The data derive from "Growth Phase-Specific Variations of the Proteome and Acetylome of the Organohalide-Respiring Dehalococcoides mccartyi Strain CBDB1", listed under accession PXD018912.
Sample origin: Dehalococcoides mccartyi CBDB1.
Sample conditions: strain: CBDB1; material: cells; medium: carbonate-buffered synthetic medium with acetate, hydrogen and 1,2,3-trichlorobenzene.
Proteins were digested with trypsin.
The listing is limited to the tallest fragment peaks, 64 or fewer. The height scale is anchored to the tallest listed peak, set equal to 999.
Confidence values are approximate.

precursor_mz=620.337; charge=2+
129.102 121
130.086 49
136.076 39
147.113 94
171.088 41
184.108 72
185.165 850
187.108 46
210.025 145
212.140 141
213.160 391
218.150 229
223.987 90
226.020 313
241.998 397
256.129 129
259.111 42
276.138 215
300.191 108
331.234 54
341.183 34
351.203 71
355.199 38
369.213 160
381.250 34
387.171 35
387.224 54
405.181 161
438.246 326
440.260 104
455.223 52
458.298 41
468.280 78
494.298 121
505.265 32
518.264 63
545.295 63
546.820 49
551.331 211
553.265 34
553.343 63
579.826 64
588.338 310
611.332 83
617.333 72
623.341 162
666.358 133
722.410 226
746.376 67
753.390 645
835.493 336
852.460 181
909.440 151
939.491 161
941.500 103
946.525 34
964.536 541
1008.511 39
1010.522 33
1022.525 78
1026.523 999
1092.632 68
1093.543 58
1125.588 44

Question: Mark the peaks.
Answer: 147.113 [y1+ +K], 218.150 [y2+ +A], 331.234 [y3+ +I], 494.298 [y4+ +Y], 623.341 [y5+ +E], 722.410 [y6+ +V], 835.493 [y7+ +L], 964.536 [y8+ +E], 1092.632 [y9+ +K], 546.820 [y9++], 276.138 [b2+ +M(+15.99)K], 405.181 [b3+ +E], 518.264 [b4+ +L], 617.333 [b5+ +V], 746.376 [b6+ +E], 909.440 [b7+ +Y], 455.223 [b7++], 1022.525 [b8+ +I], 129.102 [y1-H2O+], 130.086 [y1-NH3+], 946.525 [y8-H2O+], 212.140 [b2-CH4SO+], 259.111 [b2-NH3+], 341.183 [b3-CH4SO+], 387.171 [b3-H2O+], 588.338 [precursor-CH4SO++], 611.332 [precursor-H2O++], 505.265 [int LVEY], 136.076 [imm Y]

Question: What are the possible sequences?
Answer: M(+15.99)KELVEYIAK
Chance of being right: 0.99

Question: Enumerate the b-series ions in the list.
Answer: b2, b3, b4, b5, b6, b7 and b8.

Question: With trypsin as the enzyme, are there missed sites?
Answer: Yes, 1: after K2.